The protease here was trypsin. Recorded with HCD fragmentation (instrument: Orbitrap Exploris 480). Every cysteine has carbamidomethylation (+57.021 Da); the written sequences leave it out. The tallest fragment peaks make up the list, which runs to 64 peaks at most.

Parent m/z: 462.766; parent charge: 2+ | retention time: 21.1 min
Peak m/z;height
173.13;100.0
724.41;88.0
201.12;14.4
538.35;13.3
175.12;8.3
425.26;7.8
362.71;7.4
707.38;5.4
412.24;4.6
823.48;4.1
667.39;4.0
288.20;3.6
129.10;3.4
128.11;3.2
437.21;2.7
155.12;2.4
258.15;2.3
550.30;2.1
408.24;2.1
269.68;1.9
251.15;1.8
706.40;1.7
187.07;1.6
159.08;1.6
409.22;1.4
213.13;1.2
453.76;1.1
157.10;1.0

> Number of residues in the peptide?
The peptide is 8 residues long.

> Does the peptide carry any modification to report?
No reportable modification.

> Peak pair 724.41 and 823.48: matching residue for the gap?
Here the gap is 99.07, a match for valine (V) with its residue mass of 99.07.

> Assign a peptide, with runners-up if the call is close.
TVGELHLR
Reliability: 0.99

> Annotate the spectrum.
ion	m/z
VG-CO internal	129.10
VG internal	157.10
GE-CO internal	159.08
a2	173.13
y1	175.12
GE internal	187.07
b2	201.12
LH internal	251.15
b3	258.15
y4++	269.68
y2	288.20
y6++	362.71
y3-NH3	408.24
y7++	412.24
y3	425.26
GELH internal	437.21
prec-H2O++	453.76
y4	538.35
y5	667.39
y6-H2O	706.40
y6-NH3	707.38
y6	724.41
y7	823.48

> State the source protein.
Cytochrome bd-I ubiquinol oxidase subunit 2 (cydB, P0ABK4, Escherichia coli), residues 192 to 199.

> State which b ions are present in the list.
b2 and b3.

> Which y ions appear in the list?
y1, y2, y3, y4, y5, y6 and y7.